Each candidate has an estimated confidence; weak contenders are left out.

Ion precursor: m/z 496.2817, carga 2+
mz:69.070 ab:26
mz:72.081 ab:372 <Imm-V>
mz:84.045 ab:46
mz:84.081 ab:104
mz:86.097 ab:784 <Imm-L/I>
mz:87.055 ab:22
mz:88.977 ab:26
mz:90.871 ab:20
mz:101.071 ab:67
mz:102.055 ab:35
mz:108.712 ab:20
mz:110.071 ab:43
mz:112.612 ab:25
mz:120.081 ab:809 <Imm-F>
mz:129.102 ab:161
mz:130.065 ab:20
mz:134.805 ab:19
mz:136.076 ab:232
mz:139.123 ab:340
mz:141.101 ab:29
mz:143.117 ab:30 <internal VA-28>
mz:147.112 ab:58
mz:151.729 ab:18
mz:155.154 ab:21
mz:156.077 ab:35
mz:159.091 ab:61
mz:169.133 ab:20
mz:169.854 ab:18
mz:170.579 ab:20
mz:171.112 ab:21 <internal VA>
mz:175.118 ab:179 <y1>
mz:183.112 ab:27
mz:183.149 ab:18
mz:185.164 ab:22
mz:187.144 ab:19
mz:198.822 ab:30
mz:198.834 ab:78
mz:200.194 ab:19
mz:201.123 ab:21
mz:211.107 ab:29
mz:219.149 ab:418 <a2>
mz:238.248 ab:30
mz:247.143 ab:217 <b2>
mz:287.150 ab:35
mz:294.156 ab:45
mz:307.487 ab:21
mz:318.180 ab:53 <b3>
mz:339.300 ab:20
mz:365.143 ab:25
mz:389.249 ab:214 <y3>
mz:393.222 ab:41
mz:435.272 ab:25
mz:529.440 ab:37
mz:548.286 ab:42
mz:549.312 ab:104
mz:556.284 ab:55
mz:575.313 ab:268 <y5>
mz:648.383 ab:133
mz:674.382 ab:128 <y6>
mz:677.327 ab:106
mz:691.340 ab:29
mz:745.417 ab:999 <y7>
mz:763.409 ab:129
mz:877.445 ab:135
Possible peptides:
  FVAVADLTR	99%
Mods: none
Chemical formula: C45H74N12O13
Intensity explained: 62%
Protein match: NudC domain-containing protein 1 (A0A3Q0KD39)
Protein's organism: Schistosoma mansoni
Measured neutral mass: 990.549 Da

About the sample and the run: The biological source of the sample is Schistosoma mansoni. Reanalysis of shotgun proteomics data from dissected esophageal fragments of adult Schistosoma mansoni worms, aimed at characterising esophageal gland proteins (such as MEG proteins) as potential vaccine antigens. The original design compared esophageal fragments with the posterior male body as a reference proteome. The sample: material: esophageal fragment of adult worm; time: adult, 45 days after mouse infection. The peptides come from proteins digested with trypsin. MS instrument: Q Exactive HF.